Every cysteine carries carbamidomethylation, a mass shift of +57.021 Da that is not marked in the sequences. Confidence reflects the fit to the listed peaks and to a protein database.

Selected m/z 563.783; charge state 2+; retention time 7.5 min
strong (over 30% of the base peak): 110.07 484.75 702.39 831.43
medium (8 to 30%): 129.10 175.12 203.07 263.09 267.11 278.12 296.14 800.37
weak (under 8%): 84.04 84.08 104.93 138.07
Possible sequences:
* SAHEGGVTNVR, probability 90%
Modified residues: none | Calculated monoisotopic mass: 1125.5527 Da | Bonds covered: 4 of 10 | Source protein: 23S rRNA (Uracil-5-)-methyltransferase RumA (rumA, Q1D5V4) | Position in protein: 325-335 | Precursor neutral mass: 1125.551 Da
Assignments: immonium E-H2O (84.04), immonium H (110.07), y1 (175.12), int. HE (267.11), b3-H2O (278.12), b3 (296.14), y9++ (484.75), y7 (702.39), y8 (831.43)

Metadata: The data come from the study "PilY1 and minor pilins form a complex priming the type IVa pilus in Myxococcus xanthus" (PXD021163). The origin of the sample is Myxococcus xanthus DK 1622. The sample: strain: DK1622 derivative. Proteins were subjected to digestion with trypsin. Instrument = Q Exactive.